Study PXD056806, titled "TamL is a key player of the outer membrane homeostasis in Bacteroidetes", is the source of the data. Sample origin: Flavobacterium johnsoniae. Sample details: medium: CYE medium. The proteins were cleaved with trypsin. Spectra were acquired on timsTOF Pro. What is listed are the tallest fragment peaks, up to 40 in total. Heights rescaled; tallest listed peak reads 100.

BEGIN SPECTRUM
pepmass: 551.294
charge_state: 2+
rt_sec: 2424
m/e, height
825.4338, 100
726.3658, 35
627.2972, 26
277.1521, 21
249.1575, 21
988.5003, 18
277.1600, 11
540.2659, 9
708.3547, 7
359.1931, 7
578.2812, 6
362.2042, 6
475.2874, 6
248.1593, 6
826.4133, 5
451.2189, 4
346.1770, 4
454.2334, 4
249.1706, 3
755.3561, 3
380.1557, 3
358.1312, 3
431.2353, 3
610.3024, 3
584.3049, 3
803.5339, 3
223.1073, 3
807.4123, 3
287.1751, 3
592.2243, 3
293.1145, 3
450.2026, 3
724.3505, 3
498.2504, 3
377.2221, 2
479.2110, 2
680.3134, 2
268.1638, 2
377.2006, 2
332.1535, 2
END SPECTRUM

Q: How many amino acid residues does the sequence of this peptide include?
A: It contains 9 residues.

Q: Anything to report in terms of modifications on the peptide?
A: Negative.

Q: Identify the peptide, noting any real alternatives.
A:
* LYVVSYETK (0.99)

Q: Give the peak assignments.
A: y(2)+ at 248.16, y(3)+ at 377.20, y(4)+ at 540.27, y(5)+ at 627.30, y(6)+ at 726.37, y(7)+ at 825.43, y(8)+ at 988.50, b(2)+ at 277.15, b(4)+ at 475.29, y(3)-H2O+ at 359.19, y(6)-H2O+ at 708.35, y(7)-H2O+ at 807.41, a(2)+ at 249.16, int. YE at 293.11, int. YVV at 362.20, int. VSYE at 479.21

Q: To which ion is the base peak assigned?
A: m/z 825.4338 corresponds to y(7)+, i.e. the last 7 residues (VVSYETK), charge 1+.